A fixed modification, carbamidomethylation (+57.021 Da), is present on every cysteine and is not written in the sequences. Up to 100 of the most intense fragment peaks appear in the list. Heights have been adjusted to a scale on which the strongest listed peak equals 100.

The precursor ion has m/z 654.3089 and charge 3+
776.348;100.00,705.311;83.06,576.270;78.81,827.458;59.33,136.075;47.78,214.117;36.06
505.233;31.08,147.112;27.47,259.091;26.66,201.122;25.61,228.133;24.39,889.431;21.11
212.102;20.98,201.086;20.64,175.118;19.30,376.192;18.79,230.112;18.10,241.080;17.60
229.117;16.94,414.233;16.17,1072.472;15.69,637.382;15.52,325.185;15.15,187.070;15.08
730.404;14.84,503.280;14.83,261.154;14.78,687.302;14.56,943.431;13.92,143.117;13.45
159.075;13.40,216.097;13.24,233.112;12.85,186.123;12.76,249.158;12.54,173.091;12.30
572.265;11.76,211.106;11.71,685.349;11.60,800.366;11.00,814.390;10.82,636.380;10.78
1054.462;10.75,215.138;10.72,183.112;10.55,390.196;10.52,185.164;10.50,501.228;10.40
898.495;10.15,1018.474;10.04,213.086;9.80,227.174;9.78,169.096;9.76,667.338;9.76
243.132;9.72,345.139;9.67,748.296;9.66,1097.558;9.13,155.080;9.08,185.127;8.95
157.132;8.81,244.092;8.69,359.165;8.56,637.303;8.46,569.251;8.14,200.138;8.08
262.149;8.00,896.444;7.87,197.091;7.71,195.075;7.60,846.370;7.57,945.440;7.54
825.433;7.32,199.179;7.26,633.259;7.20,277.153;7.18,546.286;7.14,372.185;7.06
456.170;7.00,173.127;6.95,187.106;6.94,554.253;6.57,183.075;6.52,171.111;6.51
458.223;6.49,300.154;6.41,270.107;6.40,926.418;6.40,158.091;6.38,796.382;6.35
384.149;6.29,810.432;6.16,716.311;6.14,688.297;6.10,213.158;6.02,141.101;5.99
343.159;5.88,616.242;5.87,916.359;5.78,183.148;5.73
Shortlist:
1) VQTQDLEEELAEAENSR 0.99
Mods: none | Formula: C79H129N23O35 | Calculated mass: 1959.9021 Da | Cleavages seen: 13 of 16 | Source protein: Myosin-10-like (myh14, A0A671X9Y8) | Residues: 1606-1622 | Neutral mass: 1959.905 Da | Order taken from the database: V1-Q2, T3-D5
Assigned peaks: y1-NH3+ at 158.091, y1+ at 175.118, a2+ at 200.138, b2-NH3+ at 211.106, b2+ at 228.133, y2+ at 262.149, internal TQD at 345.139, y3-NH3+ at 359.165, y3+ at 376.192, internal TQDL at 458.223, y9-NH3++ at 501.228, y4+ at 505.233, b5-H2O+ at 554.253, b5+ at 572.265, y5+ at 576.270, b6-H2O+ at 667.338, b6+ at 685.349, y6-H2O+ at 687.302, y6+ at 705.311, y7+ at 776.348, b7-H2O+ at 796.382, b7+ at 814.390, y8+ at 889.431, b8+ at 943.431, y9+ at 1018.474, b9-H2O+ at 1054.462, b9+ at 1072.472

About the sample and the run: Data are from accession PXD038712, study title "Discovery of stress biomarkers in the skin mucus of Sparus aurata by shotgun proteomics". Sampled organism(s): Sparus aurata. Experimental condition: material: skin mucus; treatment: hypoxia. The proteins underwent trypsin digestion. MS used: Q Exactive.